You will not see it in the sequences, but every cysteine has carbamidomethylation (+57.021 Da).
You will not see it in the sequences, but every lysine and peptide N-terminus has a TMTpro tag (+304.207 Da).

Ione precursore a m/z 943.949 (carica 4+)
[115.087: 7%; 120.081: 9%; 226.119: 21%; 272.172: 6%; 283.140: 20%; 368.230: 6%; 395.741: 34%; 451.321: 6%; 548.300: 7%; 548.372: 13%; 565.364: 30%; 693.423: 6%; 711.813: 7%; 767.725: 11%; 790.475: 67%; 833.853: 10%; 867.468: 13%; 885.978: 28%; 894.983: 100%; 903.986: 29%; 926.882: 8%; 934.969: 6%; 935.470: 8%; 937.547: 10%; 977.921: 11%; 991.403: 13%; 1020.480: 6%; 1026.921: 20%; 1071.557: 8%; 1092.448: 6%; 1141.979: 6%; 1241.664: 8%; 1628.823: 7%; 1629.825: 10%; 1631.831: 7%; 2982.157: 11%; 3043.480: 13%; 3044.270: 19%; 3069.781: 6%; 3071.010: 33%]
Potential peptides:
  GELEHS(ph)QQEEDGEEAMVGTPQGLFPQGGK, probable
Backbone bonds with an ion: 12 of 28
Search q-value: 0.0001
Source protein: Chromogranin-A (Chga, P26339)
Species: Mus musculus
Neutral mass: 3771.767 Da
Stretches of unproven order: G1-E9, E10-D11, G12-E13, G18-L23
Peak labels: 120.081 imm. F; 283.140 internal PQG; 395.741 y5 2+; 451.321 y1; 565.364 y3; 693.423 y4; 711.813 b9 2+; 790.475 y5; 833.853 b11 2+; 926.882 b13 2+; 937.547 y6; 991.403 b14 2+; 1026.921 b15 2+; 1092.448 b16 2+; 1141.979 b17 2+

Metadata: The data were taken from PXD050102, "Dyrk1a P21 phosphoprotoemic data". The sample derives from Mus musculus. Sample details: material: whole brain; time: postnatal day 21; extract: phosphopeptide immunoaffinity enrichment. Protease for the digest: trypsin. The spectra come from Orbitrap Fusion, and fragmentation was by HCD.